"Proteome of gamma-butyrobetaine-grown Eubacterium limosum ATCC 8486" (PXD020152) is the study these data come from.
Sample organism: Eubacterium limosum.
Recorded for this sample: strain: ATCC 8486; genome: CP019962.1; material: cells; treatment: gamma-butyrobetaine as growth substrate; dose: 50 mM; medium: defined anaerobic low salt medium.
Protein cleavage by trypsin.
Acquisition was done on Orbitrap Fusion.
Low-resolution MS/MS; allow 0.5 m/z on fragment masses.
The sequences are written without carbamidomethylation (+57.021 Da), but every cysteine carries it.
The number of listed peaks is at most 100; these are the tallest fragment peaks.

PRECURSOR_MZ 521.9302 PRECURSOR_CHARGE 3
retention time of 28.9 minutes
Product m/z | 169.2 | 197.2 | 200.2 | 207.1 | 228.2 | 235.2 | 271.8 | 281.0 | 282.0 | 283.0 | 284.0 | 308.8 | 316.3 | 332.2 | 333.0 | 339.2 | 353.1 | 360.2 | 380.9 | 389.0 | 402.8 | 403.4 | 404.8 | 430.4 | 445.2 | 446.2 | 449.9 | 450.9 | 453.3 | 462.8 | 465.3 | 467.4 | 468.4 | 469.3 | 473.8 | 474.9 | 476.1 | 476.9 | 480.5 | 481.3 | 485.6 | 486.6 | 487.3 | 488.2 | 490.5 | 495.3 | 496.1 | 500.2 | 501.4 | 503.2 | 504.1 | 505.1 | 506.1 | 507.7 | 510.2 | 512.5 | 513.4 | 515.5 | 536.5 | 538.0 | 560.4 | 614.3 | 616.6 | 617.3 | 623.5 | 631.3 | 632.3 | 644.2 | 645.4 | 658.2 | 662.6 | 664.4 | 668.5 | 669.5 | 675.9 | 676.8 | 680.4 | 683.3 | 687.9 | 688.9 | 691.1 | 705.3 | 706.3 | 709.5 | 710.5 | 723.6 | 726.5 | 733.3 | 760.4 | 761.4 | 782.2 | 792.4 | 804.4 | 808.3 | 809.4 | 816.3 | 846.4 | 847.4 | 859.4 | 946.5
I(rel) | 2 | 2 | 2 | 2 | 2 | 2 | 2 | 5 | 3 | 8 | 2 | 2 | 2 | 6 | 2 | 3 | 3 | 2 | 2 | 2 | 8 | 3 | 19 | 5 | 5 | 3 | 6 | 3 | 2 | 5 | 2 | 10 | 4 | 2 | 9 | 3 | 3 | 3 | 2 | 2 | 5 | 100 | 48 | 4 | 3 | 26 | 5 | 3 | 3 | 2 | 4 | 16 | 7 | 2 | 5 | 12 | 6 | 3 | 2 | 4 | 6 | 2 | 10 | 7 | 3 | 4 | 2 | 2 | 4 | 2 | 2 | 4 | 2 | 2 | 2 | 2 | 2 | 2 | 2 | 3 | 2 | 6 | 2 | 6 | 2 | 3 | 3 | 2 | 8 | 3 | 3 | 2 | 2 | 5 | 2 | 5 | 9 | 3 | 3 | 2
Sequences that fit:
#1 RGCAPYVEWLGQK 90%
Modifications: only the fixed ones
Formula: C70H106N20O19S
Theoretical neutral mass: 1562.7664 Da
Precursor error: +1.5 ppm
Bonds covered: 4 of 12
Peak annotations:
- 616.6: b10++
- 467.4: b8++
- 402.8: b7++
- 760.4: y6+
- 705.3: b6+
- 332.2: y3+
- 631.3: y5+
- 761.4: y6+ isotope
- 859.4: y7+
- 706.3: b6+ isotope
- 632.3: y5+ isotope
- 804.4: b7+